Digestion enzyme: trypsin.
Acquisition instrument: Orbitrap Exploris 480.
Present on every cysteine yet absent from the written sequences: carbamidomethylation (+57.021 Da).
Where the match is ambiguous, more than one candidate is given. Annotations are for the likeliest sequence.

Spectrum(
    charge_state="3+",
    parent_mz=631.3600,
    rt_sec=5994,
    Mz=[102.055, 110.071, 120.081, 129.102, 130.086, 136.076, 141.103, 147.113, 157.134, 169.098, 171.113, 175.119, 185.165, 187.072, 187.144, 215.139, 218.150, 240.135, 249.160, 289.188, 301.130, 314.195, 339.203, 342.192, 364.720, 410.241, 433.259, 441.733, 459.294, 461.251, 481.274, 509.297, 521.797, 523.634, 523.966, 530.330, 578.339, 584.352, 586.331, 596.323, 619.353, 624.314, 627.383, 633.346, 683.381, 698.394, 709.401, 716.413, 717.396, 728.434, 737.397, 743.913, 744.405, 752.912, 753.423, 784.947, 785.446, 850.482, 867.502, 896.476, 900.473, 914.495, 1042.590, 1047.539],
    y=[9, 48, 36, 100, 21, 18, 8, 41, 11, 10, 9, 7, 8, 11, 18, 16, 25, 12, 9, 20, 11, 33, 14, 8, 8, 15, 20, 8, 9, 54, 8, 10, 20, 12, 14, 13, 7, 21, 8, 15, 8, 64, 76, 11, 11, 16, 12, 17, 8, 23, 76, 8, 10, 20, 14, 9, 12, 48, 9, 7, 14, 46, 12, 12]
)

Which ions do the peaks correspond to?
147.113	y1 +K
218.150	y2 +A
289.188	y3 +A
459.294	y5 +AV
530.330	y6 +A
627.383	y7 +P
314.195	y7^2+
728.434	y8 +T
364.720	y8^2+
914.495	y10 +GE
1042.590	y11 +K
521.797	y11^2+
578.339	y12^2+ +I
716.413	y14^2+ +YI
784.947	y15^2+ +H
523.634	y15^3+
461.251	b4
624.314	b5 +Y
737.397	b6 +I
850.482	b7 +I
633.346	b11^2+
717.396	b13^2+ +PA
752.912	b14^2+ +A
129.102	y1-H2O
130.086	y1-NH3
896.476	y10-H2O
481.274	b8-NH3^2+
509.297	b9-H2O^2+
743.913	b14-H2O^2+
744.405	b14-NH3^2+
433.259	a4
596.323	a5
709.401	a6
141.103	int(PA-CO)
169.098	int(PA)
171.113	int(AV)
187.072	int(GE)
240.135	int(PAA)
301.130	int(HY)
339.203	int(PAAV)
410.241	int(PAAVA)
102.055	imm(E)
110.071	imm(H)
136.076	imm(Y)
523.966	y15^3+ isotope
785.446	y15^2+ isotope

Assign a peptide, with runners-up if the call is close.
(pyro)-QVIHYIIKGETPAAVAAK
How sure: very high